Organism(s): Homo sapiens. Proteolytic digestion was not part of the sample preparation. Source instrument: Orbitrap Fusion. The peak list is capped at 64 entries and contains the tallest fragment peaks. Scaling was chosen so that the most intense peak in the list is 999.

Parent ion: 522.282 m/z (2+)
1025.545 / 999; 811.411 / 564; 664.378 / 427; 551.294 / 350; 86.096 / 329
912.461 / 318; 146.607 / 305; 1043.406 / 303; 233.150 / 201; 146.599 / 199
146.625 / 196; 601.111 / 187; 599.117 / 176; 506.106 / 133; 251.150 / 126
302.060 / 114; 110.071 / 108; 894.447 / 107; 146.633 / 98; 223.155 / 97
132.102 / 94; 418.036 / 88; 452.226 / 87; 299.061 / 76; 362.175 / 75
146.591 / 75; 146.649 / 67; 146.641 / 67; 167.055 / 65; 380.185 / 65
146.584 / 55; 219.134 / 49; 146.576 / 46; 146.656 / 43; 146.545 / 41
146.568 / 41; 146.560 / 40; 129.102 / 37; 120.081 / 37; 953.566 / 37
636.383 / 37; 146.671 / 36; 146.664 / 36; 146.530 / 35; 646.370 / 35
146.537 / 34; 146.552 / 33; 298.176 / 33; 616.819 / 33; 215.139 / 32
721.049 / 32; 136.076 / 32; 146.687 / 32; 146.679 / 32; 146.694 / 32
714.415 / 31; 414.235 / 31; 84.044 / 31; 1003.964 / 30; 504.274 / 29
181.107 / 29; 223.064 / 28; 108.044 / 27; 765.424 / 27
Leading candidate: HLSNVLM[Oxidation]TL
P(correct): 0.99
Modified residues: oxidation on M7; Formula: C45H78N12O14S; Calculated monoisotopic mass: 1042.5481 Da; Cleavages seen: 6 of 8; Species: Homo sapiens; Neutral mass: 1042.549 Da; Residues whose order the peaks leave open: H1-L2, S3-N4
What each peak is:
132.102	y1
233.150	y2
380.185	y3
251.150	b2
452.226	b4
551.294	b5
664.378	b6
811.411	b7
912.461	b8
215.139	y2-H2O
362.175	y3-H2O
646.370	b6-H2O
894.447	b8-H2O
223.155	a2
636.383	a6
414.235	int. LSNV
86.096	imm. L/I
110.071	imm. H